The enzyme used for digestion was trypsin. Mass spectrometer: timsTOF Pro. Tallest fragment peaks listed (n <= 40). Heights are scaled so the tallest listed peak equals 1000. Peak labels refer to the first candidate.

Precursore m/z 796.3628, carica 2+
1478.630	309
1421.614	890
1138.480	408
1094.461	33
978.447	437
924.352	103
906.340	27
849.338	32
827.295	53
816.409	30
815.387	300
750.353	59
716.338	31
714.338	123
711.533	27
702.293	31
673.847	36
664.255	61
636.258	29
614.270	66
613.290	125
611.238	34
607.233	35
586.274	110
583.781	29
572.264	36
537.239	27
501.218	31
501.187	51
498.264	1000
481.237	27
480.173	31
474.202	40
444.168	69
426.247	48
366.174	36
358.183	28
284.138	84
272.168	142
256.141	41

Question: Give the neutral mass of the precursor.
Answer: Neutral mass = 2 × (m/z − 1.00728) = 1590.711 Da.

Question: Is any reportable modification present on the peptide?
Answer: Yes - carbamidomethylation on C5.

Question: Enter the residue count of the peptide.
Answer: Length: 13 residues.

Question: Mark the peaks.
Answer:
- y2+ +PR, 272.17
- y4+ +PE, 498.26
- y5+ +D, 613.29
- y6+ +T, 714.34
- y7+ +T, 815.39
- y8+ +Y, 978.45
- y9+ +C[Carbamidomethyl], 1138.48
- y11+ +PW, 1421.61
- y12+ +G, 1478.63
- b5+, 614.27
- b9+, 1094.46
- y4-NH3+, 481.24
- a5+, 586.27
- internal PW-CO, 256.14
- internal PW, 284.14
- internal PWC[Carbamidomethyl], 444.17
- internal GPWC[Carbamidomethyl], 501.19
- internal PWC[Carbamidomethyl]Y, 607.23

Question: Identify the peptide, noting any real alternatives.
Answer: IGPWC[Carbamidomethyl]YTTDPEPR
Match confidence: confident, 99%

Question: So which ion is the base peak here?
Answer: The ion at m/z 498.264 is y4+, corresponding to the last 4 residues (PEPR), charge 1+.